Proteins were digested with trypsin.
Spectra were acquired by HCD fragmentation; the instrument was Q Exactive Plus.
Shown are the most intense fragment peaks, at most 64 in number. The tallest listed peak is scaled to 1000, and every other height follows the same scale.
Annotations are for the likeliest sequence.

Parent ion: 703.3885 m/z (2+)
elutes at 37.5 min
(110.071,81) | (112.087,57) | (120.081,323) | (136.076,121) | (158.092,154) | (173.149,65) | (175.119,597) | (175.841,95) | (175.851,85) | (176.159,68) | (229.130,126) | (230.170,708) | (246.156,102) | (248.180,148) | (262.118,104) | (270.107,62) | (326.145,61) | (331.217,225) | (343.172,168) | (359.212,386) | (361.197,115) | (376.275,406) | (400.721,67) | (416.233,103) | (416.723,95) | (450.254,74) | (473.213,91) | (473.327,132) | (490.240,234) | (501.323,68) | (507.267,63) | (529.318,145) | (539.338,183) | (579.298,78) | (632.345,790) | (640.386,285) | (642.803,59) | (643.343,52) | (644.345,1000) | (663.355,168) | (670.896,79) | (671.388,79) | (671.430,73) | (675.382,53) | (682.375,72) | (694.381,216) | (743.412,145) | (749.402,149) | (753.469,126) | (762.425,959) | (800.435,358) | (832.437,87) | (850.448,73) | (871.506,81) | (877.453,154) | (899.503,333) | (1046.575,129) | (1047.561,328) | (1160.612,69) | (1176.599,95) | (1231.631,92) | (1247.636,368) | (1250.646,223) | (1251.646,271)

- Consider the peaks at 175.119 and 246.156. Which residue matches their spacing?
  The interval measures 71.037 and matches alanine (A), residue mass 71.037.

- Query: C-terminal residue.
  That is arginine (R).

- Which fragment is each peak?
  {"175.12": "y1", "246.16": "y2", "507.27": "y4", "663.36": "y6", "762.43": "y7", "877.45": "y8", "1047.56": "y10", "359.21": "b1", "416.23": "b2", "529.32": "b3", "644.35": "b4", "743.41": "b5", "800.44": "b6", "899.50": "b7", "1046.58": "b8", "1160.61": "b9", "158.09": "y1-NH3", "229.13": "y2-NH3", "343.17": "y3-NH3", "490.24": "y4-NH3", "331.22": "a1", "501.32": "a3", "871.51": "a7", "694.38": "precursor-H2O(2+)", "262.12": "int. FN", "112.09": "immonium R-NH3", "120.08": "immonium F", "230.17": "tag ion"}

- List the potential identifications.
  [+229.1629]-EGLDVGVFNAR, 99%
Likely interfering peptide: [+229.1629]-YADGLTM[+15.9949]ADTAITYK[+229.1629] (3+), giving y1 376.28, y2 539.34, b3 579.30, y3 640.39, b5 749.40, y4 753.47, b6 850.45